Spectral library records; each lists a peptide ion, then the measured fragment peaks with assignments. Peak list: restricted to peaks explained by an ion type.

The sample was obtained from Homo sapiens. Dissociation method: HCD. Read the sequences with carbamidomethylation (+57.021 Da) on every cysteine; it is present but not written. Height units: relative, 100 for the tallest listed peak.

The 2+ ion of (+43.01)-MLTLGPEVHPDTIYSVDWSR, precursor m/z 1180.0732
'1475.694': 20 y12+
'1338.632': 83 y11+
'1241.585': 11 y10+
'1126.552': 47 y9+
'1025.508': 8 y8+
'912.422': 20 y7+
'749.358': 13 y6+
'563.258': 13 y4+
'559.292': 8 b5+
'484.259': 28 b4-H2O+
'463.231': 10 int. PEVH
'448.230': 100 y3+
'397.207': 9 int. LGPE
'389.185': 45 b3+
'383.194': 8 int. GPEV
'371.175': 80 b3-H2O+
'326.171': 17 int. PEV
'314.135': 9 int. PDT
'288.138': 53 b2+
'284.124': 32 int. GPE
'262.151': 7 y2+
'235.119': 12 int. HP
'227.103': 24 int. PE
'215.139': 10 int. LT
'175.119': 29 y1+
'175.054': 63 b1+
'159.092': 9 imm(W)
'147.059': 24 a1+
'136.076': 7 imm(Y)
'110.071': 40 imm(H)
'104.053': 13 imm(M)
Reliability: near certain